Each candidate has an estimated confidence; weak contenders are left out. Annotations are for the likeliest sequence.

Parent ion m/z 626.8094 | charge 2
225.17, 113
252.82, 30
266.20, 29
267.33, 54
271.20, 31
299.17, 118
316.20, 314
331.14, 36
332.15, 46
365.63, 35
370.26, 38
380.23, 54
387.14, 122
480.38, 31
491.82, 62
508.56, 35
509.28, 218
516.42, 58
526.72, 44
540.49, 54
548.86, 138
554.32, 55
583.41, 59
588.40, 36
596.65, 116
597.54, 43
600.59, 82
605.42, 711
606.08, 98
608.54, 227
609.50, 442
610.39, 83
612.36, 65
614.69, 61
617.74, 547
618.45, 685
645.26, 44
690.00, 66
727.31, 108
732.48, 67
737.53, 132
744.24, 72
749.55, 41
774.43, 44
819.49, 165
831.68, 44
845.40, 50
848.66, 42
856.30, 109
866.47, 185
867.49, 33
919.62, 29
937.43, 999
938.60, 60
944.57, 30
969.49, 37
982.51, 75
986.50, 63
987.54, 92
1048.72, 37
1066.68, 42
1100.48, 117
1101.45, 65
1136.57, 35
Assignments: {"y2 +NK[+6.0201]": 267.33, "y3 +L": 380.23, "y4 +E": 509.28, "y5 +V": 608.54, "y6 +E": 737.53, "y7 +E": 866.47, "y8 +A": 937.43, "b2 +WE": 316.20, "b3 +A": 387.14, "b5 +EE": 645.26, "b6 +V": 744.24, "b8 +EL": 986.50, "b9 +N": 1100.48, "y8-H2O": 919.62, "a7": 845.40, "prec-H2O++": 617.74, "y7 isotope": 867.49, "y8 isotope": 938.60, "b9 isotope": 1101.45}
Top hit: WEAEEVELNK[+6.0201]
Match confidence: very strong, 99%
Lower-ranked matches: none close
Formula: C49[13C]6H83N13O20
Error: -2.9 ppm
Intensity explained: 43%
Bonds covered: 8 of 9
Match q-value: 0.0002
From protein: Cysteine--tRNA ligase, cytoplasmic (Cars1, Q9ER72)
Taxon: Mus musculus
Precursor neutral mass: 1251.604 Da
Order not fixed by the main ion series: W1-E2

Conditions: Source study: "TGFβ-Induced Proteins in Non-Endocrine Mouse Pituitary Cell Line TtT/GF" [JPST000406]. The sample material stems from Mus musculus. Conditions of this sample: strain: TtT/GF; material: cultured cells; silac mix: vehicle (light) and TGFβ (heavy); fraction: fraction 2. Digestion: trypsin. Analysis was carried out on LTQ Orbitrap. Fragment masses are of low resolution, good to about 0.5 m/z.